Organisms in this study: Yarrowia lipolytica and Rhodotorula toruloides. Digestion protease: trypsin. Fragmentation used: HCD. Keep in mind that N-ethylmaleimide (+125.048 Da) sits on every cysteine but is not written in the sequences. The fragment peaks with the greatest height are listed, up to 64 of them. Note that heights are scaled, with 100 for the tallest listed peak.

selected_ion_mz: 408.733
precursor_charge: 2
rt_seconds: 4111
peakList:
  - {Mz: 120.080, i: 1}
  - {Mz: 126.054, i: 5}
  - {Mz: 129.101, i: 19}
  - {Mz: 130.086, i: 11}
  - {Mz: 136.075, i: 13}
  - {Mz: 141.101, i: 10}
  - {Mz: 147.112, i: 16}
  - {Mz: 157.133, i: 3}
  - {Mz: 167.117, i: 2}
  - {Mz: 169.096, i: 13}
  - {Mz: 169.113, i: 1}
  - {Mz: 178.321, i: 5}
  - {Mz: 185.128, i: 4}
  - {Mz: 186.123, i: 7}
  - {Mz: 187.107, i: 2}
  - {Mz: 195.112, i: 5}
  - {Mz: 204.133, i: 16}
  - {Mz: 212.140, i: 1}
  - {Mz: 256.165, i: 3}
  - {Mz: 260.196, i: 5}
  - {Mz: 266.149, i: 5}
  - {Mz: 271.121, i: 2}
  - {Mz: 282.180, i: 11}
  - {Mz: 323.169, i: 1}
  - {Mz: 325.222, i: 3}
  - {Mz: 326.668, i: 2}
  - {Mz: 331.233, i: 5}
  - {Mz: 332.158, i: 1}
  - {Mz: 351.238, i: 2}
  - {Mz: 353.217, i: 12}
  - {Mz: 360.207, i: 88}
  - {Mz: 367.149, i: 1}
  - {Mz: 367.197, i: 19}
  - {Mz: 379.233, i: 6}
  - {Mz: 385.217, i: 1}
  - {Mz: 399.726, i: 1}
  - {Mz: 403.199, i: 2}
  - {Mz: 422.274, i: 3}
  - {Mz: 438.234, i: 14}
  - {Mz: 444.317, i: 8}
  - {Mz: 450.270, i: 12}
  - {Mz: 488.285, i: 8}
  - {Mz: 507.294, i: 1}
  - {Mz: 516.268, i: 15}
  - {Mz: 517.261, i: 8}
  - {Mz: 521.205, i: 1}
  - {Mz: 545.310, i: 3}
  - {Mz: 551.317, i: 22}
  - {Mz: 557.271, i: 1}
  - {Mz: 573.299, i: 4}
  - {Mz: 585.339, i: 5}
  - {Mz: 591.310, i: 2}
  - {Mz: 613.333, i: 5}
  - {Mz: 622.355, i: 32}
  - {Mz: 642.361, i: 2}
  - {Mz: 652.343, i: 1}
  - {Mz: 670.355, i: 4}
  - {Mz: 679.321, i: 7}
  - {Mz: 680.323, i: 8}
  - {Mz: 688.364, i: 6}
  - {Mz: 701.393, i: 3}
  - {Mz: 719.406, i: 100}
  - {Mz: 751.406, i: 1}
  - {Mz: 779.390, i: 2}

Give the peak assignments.
129.101 y1-H2O | 130.086 y1-NH3 | 136.075 imm. Y | 141.101 int PA-CO | 147.112 y1 | 157.133 int AL-CO | 167.117 a2 | 169.096 int PA | 185.128 int AL | 186.123 y2-H2O | 187.107 y2-NH3 | 195.112 b2 | 204.133 y2 | 256.165 int ALA | 266.149 b3 | 282.180 int PAL | 351.238 a4 | 353.217 int PALA | 360.207 y7^2 | 367.197 y3 | 379.233 b4 | 399.726 prec-H2O^2 | 422.274 a5 | 438.234 y4 | 450.270 b5 | 551.317 y5 | 573.299 int PALAYG | 585.339 a6 | 613.333 b6 | 622.355 y6 | 642.361 a7 | 652.343 b7-H2O | 670.355 b7 | 719.406 y7

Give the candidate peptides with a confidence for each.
{"PPALAYGK": "near certain"}

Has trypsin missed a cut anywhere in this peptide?
No missed sites.

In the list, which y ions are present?
y1, y2, y3, y4, y5, y6 and y7.

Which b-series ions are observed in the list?
b2, b3, b4, b5, b6 and b7.

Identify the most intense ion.
m/z 719.406 represents y7, namely the last 7 residues (PALAYGK), charge 1+.